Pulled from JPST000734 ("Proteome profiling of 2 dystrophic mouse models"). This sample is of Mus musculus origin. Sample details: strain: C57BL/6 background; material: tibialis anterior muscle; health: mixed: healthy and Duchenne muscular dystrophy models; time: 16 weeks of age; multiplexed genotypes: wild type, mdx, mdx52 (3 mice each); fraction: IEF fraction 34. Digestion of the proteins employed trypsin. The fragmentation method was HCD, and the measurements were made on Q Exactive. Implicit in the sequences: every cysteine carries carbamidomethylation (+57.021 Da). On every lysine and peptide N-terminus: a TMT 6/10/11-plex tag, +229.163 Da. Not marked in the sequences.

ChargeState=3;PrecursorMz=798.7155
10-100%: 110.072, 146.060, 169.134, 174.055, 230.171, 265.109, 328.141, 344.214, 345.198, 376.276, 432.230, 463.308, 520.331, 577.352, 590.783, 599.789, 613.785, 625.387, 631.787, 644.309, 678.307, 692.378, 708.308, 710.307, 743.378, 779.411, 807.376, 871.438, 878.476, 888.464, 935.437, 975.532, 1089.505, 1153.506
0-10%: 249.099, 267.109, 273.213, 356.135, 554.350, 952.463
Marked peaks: y1 (376.28) | y2 (463.31) | y3 (520.33) | y4 (577.35) | y5 (692.38) | y6 (779.41) | y7 (878.48) | y8 (975.53) | b1 (345.20) | b2 (432.23) | b4 (708.31) | b5 (807.38) | b6 (935.44) | b7 (1153.51) | b9^2+ (710.31) | b4-CH4SO (644.31) | b5-CH4SO (743.38) | b6-CH4SO (871.44) | b7-CH4SO (1089.51) | HE-H2O internal (249.10) | HE internal (267.11) | W(+31.99)H-CO internal (328.14) | W(+31.99)H internal (356.14) | immonium H (110.07) | cleaved tag (230.17)
Sequence: DSM(+15.99)EVQW(+31.99)HEPVSDGGSK
Certainty: very likely, 90%
Mods: oxidation on M3 and dioxidation on W7
Monoisotopic mass: 2393.1211 Da
Error: +1.5 ppm
Backbone bonds with an ion: 14 of 16
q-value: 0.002
From protein: Titin (Ttn, A2ASS6)
Species: Mus musculus